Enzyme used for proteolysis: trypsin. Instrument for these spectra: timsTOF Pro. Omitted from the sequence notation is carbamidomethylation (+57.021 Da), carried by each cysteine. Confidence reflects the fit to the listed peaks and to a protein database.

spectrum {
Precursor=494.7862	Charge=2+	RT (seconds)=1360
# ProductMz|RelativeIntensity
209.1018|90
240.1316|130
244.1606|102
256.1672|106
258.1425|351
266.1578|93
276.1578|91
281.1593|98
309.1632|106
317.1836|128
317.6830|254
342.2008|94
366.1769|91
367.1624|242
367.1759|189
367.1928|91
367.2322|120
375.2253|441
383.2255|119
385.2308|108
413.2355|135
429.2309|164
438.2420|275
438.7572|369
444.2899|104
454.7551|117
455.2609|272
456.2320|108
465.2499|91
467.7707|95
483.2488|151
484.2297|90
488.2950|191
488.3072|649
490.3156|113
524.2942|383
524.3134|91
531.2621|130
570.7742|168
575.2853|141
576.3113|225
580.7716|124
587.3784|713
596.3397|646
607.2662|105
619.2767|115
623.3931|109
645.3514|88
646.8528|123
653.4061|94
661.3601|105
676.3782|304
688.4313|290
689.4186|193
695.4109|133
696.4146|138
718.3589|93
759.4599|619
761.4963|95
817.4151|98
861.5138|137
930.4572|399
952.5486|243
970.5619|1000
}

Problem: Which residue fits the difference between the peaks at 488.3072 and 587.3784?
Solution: The difference is 99.0712, which corresponds to valine (V), residue mass 99.0684.

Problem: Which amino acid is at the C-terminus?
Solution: K (lysine).

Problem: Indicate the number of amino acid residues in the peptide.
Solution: 9 residues long.

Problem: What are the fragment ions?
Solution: 276.1578 y_2 +EK, 375.2253 y_3 +V, 488.3072 y_4 +L, 587.3784 y_5 +V, 688.4313 y_6 +T, 759.4599 y_7 +A, 258.1425 y_2-H2O, 483.2488 b_5-H2O, 596.3397 b_6-H2O, 695.4109 b_7-H2O, 342.2008 internal LVE

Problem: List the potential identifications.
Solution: QTATVLVEK [0.99]